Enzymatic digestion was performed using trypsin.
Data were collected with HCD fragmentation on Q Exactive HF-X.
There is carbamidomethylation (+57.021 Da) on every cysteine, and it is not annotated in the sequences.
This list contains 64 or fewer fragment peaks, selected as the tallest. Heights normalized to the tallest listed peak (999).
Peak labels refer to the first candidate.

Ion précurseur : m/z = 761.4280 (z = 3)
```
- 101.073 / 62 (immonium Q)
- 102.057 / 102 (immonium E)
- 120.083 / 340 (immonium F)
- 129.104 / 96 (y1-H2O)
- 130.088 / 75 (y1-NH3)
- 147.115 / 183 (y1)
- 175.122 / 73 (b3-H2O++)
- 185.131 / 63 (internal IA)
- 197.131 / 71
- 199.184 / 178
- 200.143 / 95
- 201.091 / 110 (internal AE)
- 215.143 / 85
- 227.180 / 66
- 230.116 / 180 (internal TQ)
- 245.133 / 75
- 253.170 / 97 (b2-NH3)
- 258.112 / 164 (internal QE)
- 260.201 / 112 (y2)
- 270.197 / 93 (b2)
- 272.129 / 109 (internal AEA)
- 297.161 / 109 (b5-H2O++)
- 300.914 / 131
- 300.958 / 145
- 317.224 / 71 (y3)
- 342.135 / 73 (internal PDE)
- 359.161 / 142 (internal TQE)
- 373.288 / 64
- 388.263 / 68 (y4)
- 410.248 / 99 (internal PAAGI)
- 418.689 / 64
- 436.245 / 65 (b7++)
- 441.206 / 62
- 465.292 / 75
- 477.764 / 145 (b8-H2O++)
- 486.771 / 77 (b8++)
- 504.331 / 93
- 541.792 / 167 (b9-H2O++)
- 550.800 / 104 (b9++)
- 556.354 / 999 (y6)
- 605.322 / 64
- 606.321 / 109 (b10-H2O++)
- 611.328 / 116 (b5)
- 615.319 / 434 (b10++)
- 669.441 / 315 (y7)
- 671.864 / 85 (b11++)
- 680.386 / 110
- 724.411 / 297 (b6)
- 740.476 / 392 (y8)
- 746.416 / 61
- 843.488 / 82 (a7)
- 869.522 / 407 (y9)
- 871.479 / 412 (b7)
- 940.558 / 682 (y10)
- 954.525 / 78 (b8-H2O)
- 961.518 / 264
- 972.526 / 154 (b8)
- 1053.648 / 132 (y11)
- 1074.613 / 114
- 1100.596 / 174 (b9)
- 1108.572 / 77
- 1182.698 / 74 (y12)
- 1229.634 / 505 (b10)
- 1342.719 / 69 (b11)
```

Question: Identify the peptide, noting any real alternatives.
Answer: IRPDELFTQEIAEAIPAAGIK, 0.99

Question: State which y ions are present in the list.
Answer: y1, y2, y3, y4, y6, y7, y8, y9, y10, y11 and y12.